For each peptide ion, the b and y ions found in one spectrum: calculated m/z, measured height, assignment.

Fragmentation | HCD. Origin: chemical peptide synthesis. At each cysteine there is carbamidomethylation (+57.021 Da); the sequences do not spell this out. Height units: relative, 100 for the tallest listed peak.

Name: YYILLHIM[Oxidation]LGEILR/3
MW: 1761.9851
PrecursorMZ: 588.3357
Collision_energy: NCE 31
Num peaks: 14
175.119 9 y1
327.134 30 b2
401.287 5 y3
530.330 2 y4
549.310 42 y9(2+)
587.351 11 y5
605.852 34 y10(2+)
662.394 43 y11(2+)
700.435 9 y6
718.937 100 y12(2+)
800.468 29 y13(2+)
847.471 13 y7
960.555 17 y8
1097.614 8 y9

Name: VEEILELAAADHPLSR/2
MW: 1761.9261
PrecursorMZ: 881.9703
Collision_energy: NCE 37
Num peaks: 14
175.119 10 y1
229.118 45 b2
358.161 45 b3
471.245 14 b4
472.288 21 y4
609.347 100 y5
724.374 8 y6
795.411 12 y7
866.448 21 y8
937.485 34 y9
1050.569 24 y10
1179.612 26 y11
1292.696 22 y12
1405.780 3 y13

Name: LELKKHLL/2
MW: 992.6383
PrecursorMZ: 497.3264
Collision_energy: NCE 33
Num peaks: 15
132.102 23 y1
243.134 100 b2
245.186 34 y2
375.237 14 b6(2+)
376.263 53 y6(2+)
382.245 39 y3
431.779 90 b7(2+)
440.784 55 y7(2+)
510.340 30 y4
612.408 14 b5
638.435 34 y5
749.467 30 b6
751.519 77 y6
862.551 9 b7
880.561 24 y7

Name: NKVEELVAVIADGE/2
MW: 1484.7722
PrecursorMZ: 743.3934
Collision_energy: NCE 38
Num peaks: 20
148.060 68 y1
205.082 100 y2
243.145 29 b2
320.109 44 y3
342.214 36 b3
391.146 26 y4
406.729 25 b7(2+)
442.248 21 b8(2+)
471.256 28 b4
491.782 2 b9(2+)
504.230 20 y5
600.299 19 b5
603.298 2 y6
641.356 16 b12(2+)
674.336 1 y7
713.383 49 b6
812.451 41 b7
883.488 89 b8
982.557 45 b9
1095.641 4 b10

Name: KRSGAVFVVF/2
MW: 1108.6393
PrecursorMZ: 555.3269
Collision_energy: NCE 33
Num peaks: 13
166.086 26 y1
265.155 31 y2
285.203 1 b2
300.185 4 b6(2+)
373.719 32 b7(2+)
423.253 50 b8(2+)
429.257 1 b4
472.787 6 b9(2+)
500.294 5 b5
599.362 29 b6
746.431 66 b7
845.499 100 b8
944.568 13 b9

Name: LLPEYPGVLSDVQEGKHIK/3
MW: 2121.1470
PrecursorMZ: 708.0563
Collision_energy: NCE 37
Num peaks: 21
147.113 56 y1
227.175 34 b2
260.197 25 y2
397.256 65 y3
525.351 10 y4
527.288 9 y9(2+)
570.804 14 y10(2+)
582.372 52 y5
627.346 18 y11(2+)
676.880 17 y12(2+)
705.391 12 y13(2+)
711.415 44 y6
753.917 78 y14(2+)
835.449 23 y15(2+)
839.473 30 y7
938.542 47 y8
1053.569 39 y9
1140.601 100 y10
1253.685 67 y11
1409.775 13 y13
1506.828 36 y14

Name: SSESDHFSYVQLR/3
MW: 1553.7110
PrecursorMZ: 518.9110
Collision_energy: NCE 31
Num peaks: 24
175.071 39 b2
175.119 17 y1
258.169 1 y4(2+)
288.203 11 y2
304.114 3 b3
322.120 8 b6(2+)
416.262 41 y3
515.330 35 y4
525.280 45 y8(2+)
570.236 4 b10(2+)
582.793 13 y9(2+)
626.309 57 y10(2+)
643.232 5 b6
678.393 34 y5
690.831 84 y11(2+)
734.347 72 y12(2+)
765.425 100 y6
790.300 4 b7
877.332 6 b8
912.494 71 y7
1040.396 5 b9
1049.553 6 y8
1164.580 2 y9
1251.612 2 y10

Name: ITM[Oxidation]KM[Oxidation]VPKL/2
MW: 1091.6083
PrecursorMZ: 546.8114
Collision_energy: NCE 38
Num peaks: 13
132.102 11 y1
215.139 33 b2
260.197 44 y2
357.250 100 y3
439.746 11 y7(2+)
456.318 22 y4
490.269 36 b4
603.353 18 y5
637.305 11 b5
731.448 40 y6
736.373 11 b6
878.484 16 y7
979.531 9 y8

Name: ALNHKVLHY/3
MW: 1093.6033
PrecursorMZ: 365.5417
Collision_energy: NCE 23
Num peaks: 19
182.081 12 y1
185.128 8 b2
218.619 1 b4(2+)
282.666 1 b5(2+)
299.171 1 b3
319.140 7 y2
330.197 3 y5(2+)
332.200 2 b6(2+)
398.727 13 y6(2+)
432.224 4 y3
436.230 1 b4
455.748 100 y7(2+)
457.272 28 b8(2+)
512.290 73 y8(2+)
531.293 7 y4
564.325 1 b5
659.388 8 y5
776.478 1 b7
796.446 2 y6

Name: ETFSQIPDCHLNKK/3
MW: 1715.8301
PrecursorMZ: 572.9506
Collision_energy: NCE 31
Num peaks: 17
147.113 12 y1
231.098 7 b2
275.208 3 y2
389.251 5 y3
400.216 14 y6(2+)
457.729 5 y7(2+)
502.335 4 y4
506.256 100 y8(2+)
562.798 34 y9(2+)
626.827 4 y10(2+)
670.343 29 y11(2+)
743.877 10 y12(2+)
794.401 1 y13(2+)
799.424 9 y6
914.451 8 y7
1011.504 66 y8
1124.588 5 y9

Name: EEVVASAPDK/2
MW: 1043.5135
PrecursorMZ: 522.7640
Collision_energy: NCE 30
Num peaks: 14
147.113 10 y1
259.092 42 b2
262.140 2 y2
344.187 5 y7(2+)
358.161 17 b3
359.193 41 y3
430.230 14 y4
457.229 2 b4
458.243 2 y9(2+)
517.262 44 y5
528.266 2 b5
588.299 100 y6
687.367 63 y7
786.436 28 y8

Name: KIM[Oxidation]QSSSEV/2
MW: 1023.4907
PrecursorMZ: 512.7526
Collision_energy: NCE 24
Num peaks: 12
118.086 55 y1
242.186 6 b2
247.129 20 y2
334.161 16 y3
389.222 9 b3
454.213 12 b8(2+)
508.225 7 y5
517.280 10 b4
604.312 12 b5
691.344 39 b6
778.376 52 b7
907.419 100 b8